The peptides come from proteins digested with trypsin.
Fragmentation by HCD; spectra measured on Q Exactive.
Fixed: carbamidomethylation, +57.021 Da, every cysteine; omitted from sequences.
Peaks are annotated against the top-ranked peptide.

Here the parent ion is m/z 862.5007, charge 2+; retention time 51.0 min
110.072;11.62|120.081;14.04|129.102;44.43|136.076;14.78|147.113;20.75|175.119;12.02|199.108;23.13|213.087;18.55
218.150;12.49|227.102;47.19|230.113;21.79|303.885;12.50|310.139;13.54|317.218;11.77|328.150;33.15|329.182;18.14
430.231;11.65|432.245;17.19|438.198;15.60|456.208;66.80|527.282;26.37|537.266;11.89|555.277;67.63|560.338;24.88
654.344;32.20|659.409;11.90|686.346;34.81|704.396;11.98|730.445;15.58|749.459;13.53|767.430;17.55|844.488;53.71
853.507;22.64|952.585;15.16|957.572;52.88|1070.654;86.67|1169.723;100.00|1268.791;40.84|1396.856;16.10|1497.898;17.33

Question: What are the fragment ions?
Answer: 129.102 (y1-H2O); 147.113 (y1); 199.108 (a2); 218.150 (y2); 227.102 (b2); 230.113 (int(TQ)); 310.139 (b3-H2O); 317.218 (y3); 328.150 (b3); 329.182 (int(TQV)); 432.245 (y4); 438.198 (b4-H2O); 456.208 (b4); 527.282 (a5); 537.266 (b5-H2O); 555.277 (b5); 560.338 (y5); 654.344 (b6); 659.409 (y6); 704.396 (b13(2+)); 730.445 (y7); 749.459 (y14(2+)); 767.430 (b7); 844.488 (y8); 957.572 (y9); 1070.654 (y10); 1169.723 (y11); 1268.791 (y12); 1396.856 (y13); 1497.898 (y14)

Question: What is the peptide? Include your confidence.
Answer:
#1 PETQVVLINAVKDVAK 0.99

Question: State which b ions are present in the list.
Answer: b2, b3, b4, b5, b6, b7 and b13.

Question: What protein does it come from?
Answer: Talin-1 (TLN1, Q9Y490), residues 2074 to 2089.

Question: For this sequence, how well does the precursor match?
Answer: The m/z calculates to 862.5013, so the error is -0.7 ppm.

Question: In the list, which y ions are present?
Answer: y1, y2, y3, y4, y5, y6, y7, y8, y9, y10, y11, y12, y13 and y14.